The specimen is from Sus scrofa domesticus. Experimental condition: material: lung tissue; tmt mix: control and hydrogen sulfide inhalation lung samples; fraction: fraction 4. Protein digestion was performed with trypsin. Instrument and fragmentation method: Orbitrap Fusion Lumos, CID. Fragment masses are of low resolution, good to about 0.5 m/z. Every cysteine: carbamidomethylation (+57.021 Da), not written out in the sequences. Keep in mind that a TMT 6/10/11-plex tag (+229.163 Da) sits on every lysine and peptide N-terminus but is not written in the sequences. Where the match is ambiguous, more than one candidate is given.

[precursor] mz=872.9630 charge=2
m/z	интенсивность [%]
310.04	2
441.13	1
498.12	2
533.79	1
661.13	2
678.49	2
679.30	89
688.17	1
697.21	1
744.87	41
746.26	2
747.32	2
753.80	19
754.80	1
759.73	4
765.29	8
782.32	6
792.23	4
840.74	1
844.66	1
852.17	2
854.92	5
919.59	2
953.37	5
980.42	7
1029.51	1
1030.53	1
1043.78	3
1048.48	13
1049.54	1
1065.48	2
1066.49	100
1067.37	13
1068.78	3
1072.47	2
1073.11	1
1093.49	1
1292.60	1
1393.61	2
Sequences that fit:
1) SYTAISTIPETIGY	99%
Mods: only the fixed ones; Elemental formula: C77[13C]4H126N15[15N]O26; Calculated monoisotopic mass: 1743.9134 Da; Error: -1.1 ppm; Matched intensity: 69%; Bond coverage: 5 of 13; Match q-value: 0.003
Matched peaks: [(661.13, "y6-H2O"), (679.30, "y6"), (765.29, "b5"), (792.23, "y7"), (953.37, "b7"), (980.42, "y9"), (1048.48, "b8-H2O"), (1049.54, "b8-H2O+i"), (1066.49, "b8"), (1067.37, "b8+i"), (1292.60, "b10"), (1393.61, "b11")]